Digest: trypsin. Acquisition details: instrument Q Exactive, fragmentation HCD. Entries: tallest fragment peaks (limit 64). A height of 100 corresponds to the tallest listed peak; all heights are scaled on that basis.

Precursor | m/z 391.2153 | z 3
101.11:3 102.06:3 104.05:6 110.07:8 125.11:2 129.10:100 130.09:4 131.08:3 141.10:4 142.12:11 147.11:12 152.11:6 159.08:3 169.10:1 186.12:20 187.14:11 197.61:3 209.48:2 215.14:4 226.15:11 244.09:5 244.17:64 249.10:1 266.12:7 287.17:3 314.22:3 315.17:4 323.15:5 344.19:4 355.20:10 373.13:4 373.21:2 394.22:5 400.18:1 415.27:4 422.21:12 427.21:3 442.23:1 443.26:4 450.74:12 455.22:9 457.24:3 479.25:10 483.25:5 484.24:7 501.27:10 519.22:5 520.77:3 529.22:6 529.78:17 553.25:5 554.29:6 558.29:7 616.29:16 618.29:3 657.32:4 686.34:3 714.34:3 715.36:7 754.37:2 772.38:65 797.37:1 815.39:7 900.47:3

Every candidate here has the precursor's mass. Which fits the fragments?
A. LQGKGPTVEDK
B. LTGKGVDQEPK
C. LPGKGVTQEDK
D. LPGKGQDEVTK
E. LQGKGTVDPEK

LTGKGVDQEPK, labeled B.

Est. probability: 0.99
Matched peaks:
101.11  immonium K
102.06  immonium E
129.10  y1-H2O
130.09  y1-NH3
131.08  internal TG-CO
147.11  y1
159.08  internal TG
186.12  internal GK
187.14  a2
215.14  b2
226.15  y2-H2O
244.09  internal DQ
244.17  y2
287.17  internal TGK
344.19  internal TGKG
355.20  y3-H2O
373.13  internal DQE
373.21  y3
400.18  internal GVDQ
442.23  y8-NH3++
450.74  y8++
479.25  y9++
483.25  y4-H2O
484.24  y4-NH3
501.27  y4
520.77  y10-H2O++
529.78  y10++
616.29  y5
715.36  y6
754.37  y7-H2O
772.38  y7
900.47  y8